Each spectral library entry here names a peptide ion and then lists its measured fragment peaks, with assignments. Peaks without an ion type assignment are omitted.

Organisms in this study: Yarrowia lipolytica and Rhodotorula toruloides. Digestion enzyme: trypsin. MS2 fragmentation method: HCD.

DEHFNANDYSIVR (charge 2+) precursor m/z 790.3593
110.070;31 (Imm-H)
120.079;5 (Imm-F)
136.075;13 (Imm-Y)
175.117;11 (y(1))
249.096;10 (internal-EH-18)
267.109;6 (internal-EH)
285.134;11 (internal-HF)
364.122;21 (b(3)-18)
382.134;74 (b(3))
529.203;23 (b(4))
637.363;34 (y(5))
643.246;13 (b(5))
668.323;69 (y(11)(2+))
714.281;7 (b(6))
732.845;23 (y(12)(2+))
752.387;9 (y(6))
781.354;9 (p-18(2+))
781.845;34 (p-17(2+))
866.433;25 (y(7))
937.464;31 (y(8))
943.344;16 (b(8))
1034.492;8 (y(9)-17)
1051.512;100 (y(9))
1198.581;95 (y(10))
Probability: 0.99